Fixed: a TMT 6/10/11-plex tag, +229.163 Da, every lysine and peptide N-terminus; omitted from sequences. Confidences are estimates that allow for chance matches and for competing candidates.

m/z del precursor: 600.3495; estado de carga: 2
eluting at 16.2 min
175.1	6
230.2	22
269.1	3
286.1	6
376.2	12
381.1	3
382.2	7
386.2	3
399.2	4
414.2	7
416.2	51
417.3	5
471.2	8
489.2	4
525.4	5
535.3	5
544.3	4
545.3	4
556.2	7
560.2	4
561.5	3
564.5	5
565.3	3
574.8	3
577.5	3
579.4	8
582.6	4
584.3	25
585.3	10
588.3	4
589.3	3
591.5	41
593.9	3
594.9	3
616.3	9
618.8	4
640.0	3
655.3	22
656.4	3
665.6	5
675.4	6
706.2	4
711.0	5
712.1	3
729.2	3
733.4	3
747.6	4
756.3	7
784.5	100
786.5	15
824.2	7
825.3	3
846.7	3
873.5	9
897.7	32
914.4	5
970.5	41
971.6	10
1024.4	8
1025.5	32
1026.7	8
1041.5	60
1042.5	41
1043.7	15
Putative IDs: {"PSGIAELQR": 0.99}
Mods: only the fixed ones
Formula: C49[13C]4H91N14[15N]O16
Precursor mass error: -2.4 ppm
Share of listed intensity explained: 51%
Bonds covered: 8 of 8
Protein match: Biorientation of chromosomes in cell division protein 1-like 1 (BOD1L1, Q8NFC6)
Residues the ladder does not order: none
Ion assignments:
784.5,b6
416.2,y3
591.5,parent-H2O++
897.7,b7
1025.5,b8
584.3,b4
655.3,b5
786.5,y7
585.3,b4 isotope
873.5,y8
616.3,y5
471.2,b3
414.2,b2
175.1,y1
286.1,y2-NH3
417.3,y3 isotope
399.2,y3-NH3
656.4,b5 isotope
386.2,a2

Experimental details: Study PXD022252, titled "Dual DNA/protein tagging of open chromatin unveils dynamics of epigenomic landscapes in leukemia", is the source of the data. The sample under study is from Homo sapiens. Conditions of this sample: material: nuclear lysate; extract: streptavidin enrichment of biotin-tagged chromatin proteins. Protease: trypsin. Which instrument and fragmentation? LTQ Orbitrap and CID. MS2 resolution: low (0.5 m/z tolerance).